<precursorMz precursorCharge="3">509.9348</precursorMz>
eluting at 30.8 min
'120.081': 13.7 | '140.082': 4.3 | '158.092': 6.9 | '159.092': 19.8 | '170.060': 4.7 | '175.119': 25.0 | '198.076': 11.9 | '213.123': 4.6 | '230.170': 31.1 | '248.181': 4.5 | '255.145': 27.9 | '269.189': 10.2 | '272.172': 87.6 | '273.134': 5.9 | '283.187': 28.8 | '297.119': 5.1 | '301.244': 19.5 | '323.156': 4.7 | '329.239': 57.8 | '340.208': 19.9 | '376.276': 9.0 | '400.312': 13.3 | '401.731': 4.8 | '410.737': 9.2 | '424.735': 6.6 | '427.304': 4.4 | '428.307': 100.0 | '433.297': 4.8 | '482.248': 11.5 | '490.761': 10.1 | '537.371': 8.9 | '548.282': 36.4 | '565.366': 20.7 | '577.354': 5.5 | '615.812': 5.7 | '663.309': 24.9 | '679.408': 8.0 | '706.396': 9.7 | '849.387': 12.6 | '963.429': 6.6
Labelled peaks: Imm-F = 120.081, y1-NH3 = 158.092, Imm-W = 159.092, y1 = 175.119, intact tag = 230.170, y2-NH3 = 255.145, y2 = 272.172, b3²⁺ = 283.187, a1 = 301.244, y5-H2O²⁺ = 323.156, b1 = 329.239, b4²⁺ = 340.208, a2 = 400.312, b5-NH3²⁺ = 424.735, b2 = 428.307, b6-NH3²⁺ = 482.248, b6²⁺ = 490.761, a3 = 537.371, y4 = 548.282, b3 = 565.366, y5 = 663.309, b4 = 679.408, y6 = 849.387, y7 = 963.429
Proposed peptide: (tmt)-VVHNWDFEPR (prob. 99%)
Mods: a TMT 6/10/11-plex tag on the N-terminus
Error: -0.5 ppm
Explained intensity: 85%
Bond coverage: 8 of 9
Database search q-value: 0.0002
Source protein: Differentially expressed in FDCP 8 homolog (Def8, Q4V8I4)
Taxon: Rattus norvegicus

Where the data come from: organism=Rattus norvegicus. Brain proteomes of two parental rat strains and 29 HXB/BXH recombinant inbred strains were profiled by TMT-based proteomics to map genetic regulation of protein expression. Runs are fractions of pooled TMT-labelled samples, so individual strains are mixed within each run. Experimental condition: material: whole brain. For digestion, trypsin was used. Acquisition details: instrument Orbitrap Fusion, fragmentation HCD.